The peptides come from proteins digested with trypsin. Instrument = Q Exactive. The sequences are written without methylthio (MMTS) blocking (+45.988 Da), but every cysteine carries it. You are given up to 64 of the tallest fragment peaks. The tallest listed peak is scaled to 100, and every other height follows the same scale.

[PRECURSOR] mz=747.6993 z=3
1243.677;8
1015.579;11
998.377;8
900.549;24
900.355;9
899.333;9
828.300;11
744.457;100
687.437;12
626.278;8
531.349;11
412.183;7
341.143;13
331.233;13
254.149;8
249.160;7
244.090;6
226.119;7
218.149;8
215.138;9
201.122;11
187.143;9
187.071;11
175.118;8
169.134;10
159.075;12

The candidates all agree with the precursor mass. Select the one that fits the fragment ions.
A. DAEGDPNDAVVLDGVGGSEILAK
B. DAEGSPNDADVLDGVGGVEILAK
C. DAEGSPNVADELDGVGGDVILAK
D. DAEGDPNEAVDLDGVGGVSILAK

Best fit: D

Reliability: near certain
Peak annotations: 218.149 is y_2, 331.233 is y_3, 531.349 is y_5, 687.437 is y_7, 744.457 is y_8, 900.549 is y_10, 1015.579 is y_11, 1243.677 is y_13, 187.071 is b_2, 828.300 is b_8, 899.333 is b_9, 201.122 is y_2-NH3, 159.075 is a_2, 244.090 is internal NE, 341.143 is internal PNE, 412.183 is internal PNEA, 626.278 is internal PNEAVD